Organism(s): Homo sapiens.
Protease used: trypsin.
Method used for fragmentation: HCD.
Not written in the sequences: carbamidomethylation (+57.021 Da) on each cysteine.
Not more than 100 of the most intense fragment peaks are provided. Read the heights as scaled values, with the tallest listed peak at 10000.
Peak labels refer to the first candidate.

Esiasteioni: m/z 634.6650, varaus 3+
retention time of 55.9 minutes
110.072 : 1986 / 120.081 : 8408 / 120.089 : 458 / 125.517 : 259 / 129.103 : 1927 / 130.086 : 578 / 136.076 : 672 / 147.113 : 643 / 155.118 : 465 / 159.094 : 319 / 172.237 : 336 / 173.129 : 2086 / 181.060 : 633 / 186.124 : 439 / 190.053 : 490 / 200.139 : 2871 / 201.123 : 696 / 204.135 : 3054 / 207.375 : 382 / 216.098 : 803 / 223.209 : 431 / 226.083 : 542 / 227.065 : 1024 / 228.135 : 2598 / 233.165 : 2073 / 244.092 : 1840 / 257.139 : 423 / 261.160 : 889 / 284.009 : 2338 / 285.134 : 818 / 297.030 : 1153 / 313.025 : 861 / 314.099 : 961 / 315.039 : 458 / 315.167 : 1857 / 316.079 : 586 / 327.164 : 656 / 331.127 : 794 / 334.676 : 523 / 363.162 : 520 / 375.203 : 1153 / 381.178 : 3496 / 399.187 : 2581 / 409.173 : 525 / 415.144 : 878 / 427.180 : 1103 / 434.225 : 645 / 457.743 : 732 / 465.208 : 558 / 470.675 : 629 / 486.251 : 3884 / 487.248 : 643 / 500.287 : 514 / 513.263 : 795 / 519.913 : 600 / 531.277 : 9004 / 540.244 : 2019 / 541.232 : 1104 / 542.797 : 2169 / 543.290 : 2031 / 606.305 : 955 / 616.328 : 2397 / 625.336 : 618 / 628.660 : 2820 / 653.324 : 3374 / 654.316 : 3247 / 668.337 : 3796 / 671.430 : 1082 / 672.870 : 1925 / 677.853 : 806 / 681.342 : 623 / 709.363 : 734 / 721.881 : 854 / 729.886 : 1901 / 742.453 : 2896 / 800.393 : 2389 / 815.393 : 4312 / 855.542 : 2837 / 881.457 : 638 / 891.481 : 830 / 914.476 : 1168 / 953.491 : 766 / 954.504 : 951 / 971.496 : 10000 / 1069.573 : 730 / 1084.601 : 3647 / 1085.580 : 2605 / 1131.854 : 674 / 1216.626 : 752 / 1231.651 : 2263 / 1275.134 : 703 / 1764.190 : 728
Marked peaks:
* 147.113 = y1
* 204.135 = y2
* 434.225 = y4
* 531.277 = y5
* 668.337 = y6
* 334.676 = y6++
* 914.476 = y8
* 457.743 = y8++
* 971.496 = y9
* 486.251 = y9++
* 542.797 = y10++
* 1231.651 = y11
* 616.328 = y11++
* 672.870 = y12++
* 729.886 = y13++
* 244.092 = b2
* 331.127 = b3
* 129.103 = y1-H2O
* 130.086 = y1-NH3
* 186.124 = y2-H2O
* 315.167 = y3-H2O
* 513.263 = y5-H2O
* 257.139 = y5-H2O++
* 953.491 = y9-H2O
* 226.083 = b2-H2O
* 227.065 = b2-NH3
* 314.099 = b3-NH3
* 427.180 = b4-NH3
* 540.244 = b5-H2O
* 541.232 = b5-NH3
* 653.324 = b6-H2O
* 654.316 = b6-NH3
* 800.393 = b7-H2O
* 1069.573 = b10-H2O
* 1216.626 = b11-H2O
* 677.853 = b12-NH3++
* 216.098 = a2
* 628.660 = precursor-H2O+++
* 173.129 = SI-CO internal
* 200.139 = IN-CO internal
* 201.123 = SI internal
* 228.135 = IN internal
* 233.165 = LF-CO internal
* 261.160 = LF internal
* 285.134 = FH internal
* 375.203 = NLF internal
* 465.208 = HPTE internal
* 110.072 = Imm-H
* 120.081 = Imm-F
Top hit: QDSINLFLGVFHPTEGK
ID confidence: almost certain
Modified residues: none | Protein match: Polyphosphoinositide phosphatase (FIG4, Q92562) | Order taken from the database: Q1-D2, V10-F11, T14-E15